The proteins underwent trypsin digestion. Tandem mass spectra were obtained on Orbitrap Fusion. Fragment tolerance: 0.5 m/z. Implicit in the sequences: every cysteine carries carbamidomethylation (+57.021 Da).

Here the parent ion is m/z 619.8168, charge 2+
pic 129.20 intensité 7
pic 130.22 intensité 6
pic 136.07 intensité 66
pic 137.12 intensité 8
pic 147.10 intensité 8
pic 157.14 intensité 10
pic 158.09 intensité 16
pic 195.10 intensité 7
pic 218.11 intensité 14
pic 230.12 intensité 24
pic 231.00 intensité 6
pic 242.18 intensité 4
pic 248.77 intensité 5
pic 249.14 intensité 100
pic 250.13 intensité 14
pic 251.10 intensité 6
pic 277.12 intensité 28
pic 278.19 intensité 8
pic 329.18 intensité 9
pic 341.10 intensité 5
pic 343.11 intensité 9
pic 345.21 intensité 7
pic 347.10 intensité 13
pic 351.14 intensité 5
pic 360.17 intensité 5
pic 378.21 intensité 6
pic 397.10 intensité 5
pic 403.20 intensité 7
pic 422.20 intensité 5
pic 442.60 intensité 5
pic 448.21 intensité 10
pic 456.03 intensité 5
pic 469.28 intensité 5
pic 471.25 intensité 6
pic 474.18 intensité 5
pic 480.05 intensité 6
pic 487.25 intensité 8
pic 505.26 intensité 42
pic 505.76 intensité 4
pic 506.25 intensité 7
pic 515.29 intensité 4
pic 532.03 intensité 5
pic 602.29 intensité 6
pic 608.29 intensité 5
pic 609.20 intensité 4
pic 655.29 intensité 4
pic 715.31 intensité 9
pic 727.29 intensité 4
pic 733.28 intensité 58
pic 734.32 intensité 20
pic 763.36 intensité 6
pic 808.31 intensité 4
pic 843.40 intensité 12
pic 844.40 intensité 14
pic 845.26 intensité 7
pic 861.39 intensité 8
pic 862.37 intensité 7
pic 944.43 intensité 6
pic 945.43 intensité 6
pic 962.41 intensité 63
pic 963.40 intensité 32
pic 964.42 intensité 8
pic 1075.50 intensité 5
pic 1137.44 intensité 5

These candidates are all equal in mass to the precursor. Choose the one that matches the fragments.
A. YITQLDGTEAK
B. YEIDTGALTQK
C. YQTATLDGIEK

A, namely YITQLDGTEAK.

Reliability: 0.99
Marked peaks: 147.10 [y1], 218.11 [y2], 249.14 [a2], 277.12 [b2], 329.18 [y3-18], 347.10 [y3], 360.17 [b3-18], 378.21 [b3], 448.21 [y4], 487.25 [y5-18], 505.26 [y5], 506.25 [b4], 715.31 [y7-18], 733.28 [y7], 763.36 [a7], 843.40 [y8-18], 844.40 [y8-17], 845.26 [y8-17 iso1], 861.39 [y8], 944.43 [y9-18], 962.41 [y9], 963.40 [y9 iso1]